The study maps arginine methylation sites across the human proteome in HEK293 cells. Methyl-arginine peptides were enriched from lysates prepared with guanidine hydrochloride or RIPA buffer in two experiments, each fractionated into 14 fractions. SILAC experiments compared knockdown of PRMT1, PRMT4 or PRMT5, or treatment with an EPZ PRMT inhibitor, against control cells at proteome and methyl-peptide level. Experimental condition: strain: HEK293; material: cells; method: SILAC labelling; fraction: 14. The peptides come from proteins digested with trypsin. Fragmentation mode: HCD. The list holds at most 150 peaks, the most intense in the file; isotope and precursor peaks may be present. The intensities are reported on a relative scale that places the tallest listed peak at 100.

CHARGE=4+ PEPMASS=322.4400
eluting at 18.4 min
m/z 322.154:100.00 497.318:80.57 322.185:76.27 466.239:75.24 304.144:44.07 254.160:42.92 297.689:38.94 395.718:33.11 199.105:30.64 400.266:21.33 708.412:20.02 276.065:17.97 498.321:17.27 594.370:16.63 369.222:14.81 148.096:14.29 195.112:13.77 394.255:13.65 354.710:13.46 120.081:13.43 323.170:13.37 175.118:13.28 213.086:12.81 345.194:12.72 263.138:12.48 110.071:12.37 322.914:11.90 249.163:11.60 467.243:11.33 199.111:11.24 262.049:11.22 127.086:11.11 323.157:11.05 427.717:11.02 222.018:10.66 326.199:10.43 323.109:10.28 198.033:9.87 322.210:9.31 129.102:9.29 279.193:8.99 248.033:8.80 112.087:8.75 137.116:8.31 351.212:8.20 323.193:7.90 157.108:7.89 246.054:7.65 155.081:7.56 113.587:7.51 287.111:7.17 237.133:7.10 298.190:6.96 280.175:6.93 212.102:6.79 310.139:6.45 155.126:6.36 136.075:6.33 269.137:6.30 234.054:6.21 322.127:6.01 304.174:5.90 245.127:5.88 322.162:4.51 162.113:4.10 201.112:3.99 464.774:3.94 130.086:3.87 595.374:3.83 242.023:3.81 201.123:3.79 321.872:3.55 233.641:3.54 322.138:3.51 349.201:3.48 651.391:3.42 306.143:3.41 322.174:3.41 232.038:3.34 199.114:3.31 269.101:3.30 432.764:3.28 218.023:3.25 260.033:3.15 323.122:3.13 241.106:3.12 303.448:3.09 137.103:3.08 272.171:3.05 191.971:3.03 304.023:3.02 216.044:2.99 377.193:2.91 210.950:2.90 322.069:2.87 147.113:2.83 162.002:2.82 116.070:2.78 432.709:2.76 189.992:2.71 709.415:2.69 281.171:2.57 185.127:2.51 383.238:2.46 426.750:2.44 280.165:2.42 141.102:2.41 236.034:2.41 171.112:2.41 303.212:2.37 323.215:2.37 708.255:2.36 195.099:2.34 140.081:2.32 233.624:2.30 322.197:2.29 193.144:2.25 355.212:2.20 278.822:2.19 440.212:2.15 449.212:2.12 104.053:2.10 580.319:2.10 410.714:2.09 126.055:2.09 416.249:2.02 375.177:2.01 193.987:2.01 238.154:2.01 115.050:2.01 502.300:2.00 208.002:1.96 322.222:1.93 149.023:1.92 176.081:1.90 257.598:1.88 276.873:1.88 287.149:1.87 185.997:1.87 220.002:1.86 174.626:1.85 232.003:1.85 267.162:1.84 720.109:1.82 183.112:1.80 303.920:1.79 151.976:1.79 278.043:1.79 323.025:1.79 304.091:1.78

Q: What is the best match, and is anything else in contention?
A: {"RPPDLGGPPPRK": 0.90}

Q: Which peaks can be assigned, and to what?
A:
112.087  immonium R-NH3
115.050  int. GG
127.086  int. GP-CO
129.102  y1-H2O
130.086  y1-NH3
147.113  y1
155.081  int. GP
171.112  int. LG
195.112  int. PP
212.102  int. GGP
213.086  int. PD
233.624  b4++
237.133  b2-NH3
249.163  y4++
254.160  b2
297.689  y5++
298.190  y5++ iso1
303.212  y2
310.139  int. PPD
326.199  y6++
345.194  y10+++
351.212  b3
354.710  y7++
355.212  y7++ iso1
383.238  y3-NH3
400.266  y3
440.212  int. PDLGG
449.212  b4-NH3
466.239  b4
467.243  b4 iso1
497.318  y4
498.321  y4 iso1
594.370  y5
595.374  y5 iso1
651.391  y6
708.412  y7
709.415  y7 iso1

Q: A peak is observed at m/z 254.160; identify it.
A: The ion at m/z 254.160 is b2, corresponding to the first 2 residues (RP), charge 1+.

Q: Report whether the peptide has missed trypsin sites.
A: The chain stayed uncut after R11, which makes 1.

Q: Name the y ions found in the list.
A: y1, y2, y3, y4, y5, y6, y7 and y10.